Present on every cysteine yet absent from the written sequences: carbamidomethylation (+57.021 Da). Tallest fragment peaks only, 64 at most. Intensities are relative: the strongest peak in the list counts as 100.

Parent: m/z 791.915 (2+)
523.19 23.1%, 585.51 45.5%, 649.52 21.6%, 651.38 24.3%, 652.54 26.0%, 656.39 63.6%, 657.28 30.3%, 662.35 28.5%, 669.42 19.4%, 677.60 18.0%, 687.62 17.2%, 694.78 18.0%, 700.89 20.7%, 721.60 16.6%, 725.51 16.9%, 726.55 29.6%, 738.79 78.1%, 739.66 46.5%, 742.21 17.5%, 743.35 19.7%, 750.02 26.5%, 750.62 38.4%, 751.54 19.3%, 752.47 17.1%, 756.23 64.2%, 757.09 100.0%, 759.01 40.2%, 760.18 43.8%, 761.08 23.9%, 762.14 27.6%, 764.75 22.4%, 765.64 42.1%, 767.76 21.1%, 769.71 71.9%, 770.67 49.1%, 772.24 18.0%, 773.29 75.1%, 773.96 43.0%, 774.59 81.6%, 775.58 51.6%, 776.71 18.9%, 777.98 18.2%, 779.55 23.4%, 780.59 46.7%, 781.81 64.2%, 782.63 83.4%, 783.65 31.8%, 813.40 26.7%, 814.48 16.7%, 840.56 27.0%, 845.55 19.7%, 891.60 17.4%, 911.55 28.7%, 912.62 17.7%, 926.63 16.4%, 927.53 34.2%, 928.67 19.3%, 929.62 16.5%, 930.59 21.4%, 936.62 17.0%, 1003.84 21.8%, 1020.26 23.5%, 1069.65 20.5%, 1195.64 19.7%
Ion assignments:
| m/z | ion |
|---|---|
| 656.39 | y6 |
| 769.71 | y7 |
| 840.56 | y8 |
| 911.55 | y9 |
| 1069.65 | y11 |
| 743.35 | b8 |
| 927.53 | b10 |
| 782.63 | prec-H2O++ |
| 657.28 | y6 isotope |
| 912.62 | y9 isotope |
| 928.67 | b10 isotope |
Rank 1: EQNAASAAALPAEALR - strong, 90%
Modifications: none
Chemical formula: C66H111N21O24
Bonds covered: 5 of 15

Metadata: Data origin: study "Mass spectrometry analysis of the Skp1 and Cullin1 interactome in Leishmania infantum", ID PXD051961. The specimen is from Leishmania infantum. Proteins were cut into peptides with trypsin. Note that the data were acquired on LTQ Orbitrap Velos with CID fragmentation. Fragments were measured at unit resolution, so match them within 0.5 m/z.